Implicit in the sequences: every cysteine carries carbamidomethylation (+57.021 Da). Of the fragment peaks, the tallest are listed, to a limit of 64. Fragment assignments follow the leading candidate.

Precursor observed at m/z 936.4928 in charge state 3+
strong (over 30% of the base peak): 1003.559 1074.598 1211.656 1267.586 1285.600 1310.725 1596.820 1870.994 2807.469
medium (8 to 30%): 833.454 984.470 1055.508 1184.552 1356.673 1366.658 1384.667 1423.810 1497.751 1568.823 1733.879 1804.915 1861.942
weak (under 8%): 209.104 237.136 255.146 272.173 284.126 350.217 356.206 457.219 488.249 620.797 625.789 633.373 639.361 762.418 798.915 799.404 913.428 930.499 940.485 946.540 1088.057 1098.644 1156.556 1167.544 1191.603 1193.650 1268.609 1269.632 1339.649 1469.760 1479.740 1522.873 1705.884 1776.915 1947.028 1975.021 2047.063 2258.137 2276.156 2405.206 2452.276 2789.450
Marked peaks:
y2	272.173
y5	633.373
y6	762.418
y7	833.454
y8	946.540
y9	1003.559
y10	1074.598
y11	1211.656
y12	1310.725
y13	1423.810
y14	1522.873
y23	2452.276
b3	356.206
b6	639.361
b8	913.428
b8(2+)	457.219
b9	984.470
b10	1055.508
b11	1184.552
b12	1285.600
b13	1384.667
b14	1497.751
b15	1596.820
b15(2+)	798.915
b16	1733.879
b17	1804.915
b18	1861.942
b19	1975.021
b21(2+)	1088.057
b22	2276.156
y2-17	255.146
y11-18	1193.650
b12-18	1267.586
b13-18	1366.658
b14-18	1479.740
b22-18	2258.137
b23-18	2405.206
a11	1156.556
a13	1356.673
a14	1469.760
a15	1568.823
a16	1705.884
a17	1776.915
a19	1947.028
p-18(3+)	930.499
p	2807.469
int. HA	209.104
int. VH	237.136
int. LVH	350.217
Best candidate: AQRPSVCNAAETVLVHAGIAETFLPR (99%)
Elemental formula: C122H199N37O37S; Intensity explained: 91%; Cleavages seen: 18 of 25; Observed mass: 2806.457 Da

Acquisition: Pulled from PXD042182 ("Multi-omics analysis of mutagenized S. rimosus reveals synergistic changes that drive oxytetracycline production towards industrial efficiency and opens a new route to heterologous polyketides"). Species: Streptomyces rimosus subsp. rimosus. Sample details: material: cells. Proteolytic enzyme: trypsin. The experiment used Q Exactive HF as its mass spectrometer. The software merged each recognised isotope cluster into one peak at charge 1.